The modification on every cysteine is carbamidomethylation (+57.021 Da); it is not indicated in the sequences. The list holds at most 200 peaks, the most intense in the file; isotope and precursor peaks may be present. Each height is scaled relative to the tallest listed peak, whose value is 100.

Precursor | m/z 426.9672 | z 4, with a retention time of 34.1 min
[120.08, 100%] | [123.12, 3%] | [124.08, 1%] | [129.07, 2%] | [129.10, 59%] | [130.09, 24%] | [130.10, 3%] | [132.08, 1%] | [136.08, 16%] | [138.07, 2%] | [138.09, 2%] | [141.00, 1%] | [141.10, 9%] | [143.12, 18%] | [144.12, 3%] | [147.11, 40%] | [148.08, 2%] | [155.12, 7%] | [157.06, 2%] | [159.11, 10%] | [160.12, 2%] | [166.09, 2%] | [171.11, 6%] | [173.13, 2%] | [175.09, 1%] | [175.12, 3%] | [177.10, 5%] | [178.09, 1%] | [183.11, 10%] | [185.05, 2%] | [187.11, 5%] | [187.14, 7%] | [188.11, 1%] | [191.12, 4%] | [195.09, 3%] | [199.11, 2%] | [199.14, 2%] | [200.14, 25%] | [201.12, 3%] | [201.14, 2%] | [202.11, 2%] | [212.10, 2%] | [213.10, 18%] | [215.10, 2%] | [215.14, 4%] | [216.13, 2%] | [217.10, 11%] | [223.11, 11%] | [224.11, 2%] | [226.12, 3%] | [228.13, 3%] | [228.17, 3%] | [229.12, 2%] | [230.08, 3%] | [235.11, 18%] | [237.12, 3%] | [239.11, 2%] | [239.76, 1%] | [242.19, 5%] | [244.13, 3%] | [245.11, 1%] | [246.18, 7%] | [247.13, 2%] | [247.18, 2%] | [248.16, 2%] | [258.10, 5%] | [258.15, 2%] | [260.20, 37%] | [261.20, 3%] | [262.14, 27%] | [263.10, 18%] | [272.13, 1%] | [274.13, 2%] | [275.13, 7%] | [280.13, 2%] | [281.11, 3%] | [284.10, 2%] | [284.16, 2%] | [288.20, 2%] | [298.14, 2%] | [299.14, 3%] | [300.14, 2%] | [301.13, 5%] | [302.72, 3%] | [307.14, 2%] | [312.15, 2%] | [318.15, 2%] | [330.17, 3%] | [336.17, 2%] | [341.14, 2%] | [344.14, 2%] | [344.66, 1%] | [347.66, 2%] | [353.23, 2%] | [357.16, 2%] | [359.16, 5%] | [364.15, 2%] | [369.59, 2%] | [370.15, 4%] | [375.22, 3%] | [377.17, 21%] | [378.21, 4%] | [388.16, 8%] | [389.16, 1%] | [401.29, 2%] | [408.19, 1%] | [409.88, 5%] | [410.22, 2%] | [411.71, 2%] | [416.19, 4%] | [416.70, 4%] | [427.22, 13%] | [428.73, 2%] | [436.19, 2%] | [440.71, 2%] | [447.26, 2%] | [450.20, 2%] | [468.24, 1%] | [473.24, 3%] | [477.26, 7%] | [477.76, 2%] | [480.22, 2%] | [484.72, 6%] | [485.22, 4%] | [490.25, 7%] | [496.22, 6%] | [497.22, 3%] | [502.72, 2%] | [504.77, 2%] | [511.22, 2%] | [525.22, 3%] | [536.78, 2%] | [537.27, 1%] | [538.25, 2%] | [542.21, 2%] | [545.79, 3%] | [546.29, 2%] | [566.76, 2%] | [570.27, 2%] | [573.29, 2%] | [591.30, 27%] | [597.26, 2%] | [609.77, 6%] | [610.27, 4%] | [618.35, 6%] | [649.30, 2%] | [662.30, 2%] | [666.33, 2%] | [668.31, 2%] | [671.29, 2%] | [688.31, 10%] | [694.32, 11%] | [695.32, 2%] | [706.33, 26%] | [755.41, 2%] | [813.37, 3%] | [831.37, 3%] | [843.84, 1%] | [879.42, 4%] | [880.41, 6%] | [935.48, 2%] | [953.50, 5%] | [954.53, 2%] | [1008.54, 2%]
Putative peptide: NLSYHHPTHGSVDLK (99%)
Mods: none | Monoisotopic mass: 1703.8380 Da | Error: +1.0 ppm | Explained intensity: 31% | Bond coverage: 10 of 14
Peak annotations: y1 +K at 147.11, y2 +L at 260.20, y3 +D at 375.22, y6 +GSV at 618.35, y7 +H at 755.41, y7^2 at 378.21, y8^2 +T at 428.73, y9 +P at 953.50, y9^2 at 477.26, y10^2 +H at 545.79, y11^3 +H at 409.88, b2 +NL at 228.13, y1-H2O at 129.10, y1-NH3 at 130.09, y2-H2O at 242.19, y10-H2O^2 at 536.78, y10-NH3^2 at 537.27, b3-NH3 at 298.14, a2 at 200.14, int(GSV-H2O) at 226.12, int(GSV) at 244.13, int(HPT) at 336.17, int(GSVD) at 359.16, int(SYH-H2O) at 370.15, int(SYH) at 388.16, int(PTHGS) at 480.22, int(SYHH) at 525.22, imm. Y at 136.08, y1-H2O+i at 130.10, a2+i at 201.14, y2+i at 261.20, int(SYH)+i at 389.16, y11^3+i at 410.22, y9^2+i at 477.76, y10^2+i at 546.29

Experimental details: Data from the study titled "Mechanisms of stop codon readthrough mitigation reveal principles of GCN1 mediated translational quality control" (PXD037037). Species in the dataset: Caenorhabditis elegans and Homo sapiens. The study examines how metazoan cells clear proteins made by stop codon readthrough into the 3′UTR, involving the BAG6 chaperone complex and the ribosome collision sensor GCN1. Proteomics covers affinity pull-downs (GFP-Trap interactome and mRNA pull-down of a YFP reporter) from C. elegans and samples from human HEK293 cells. The digestion used trypsin. Precursors were fragmented using HCD; instrument: Q Exactive HF.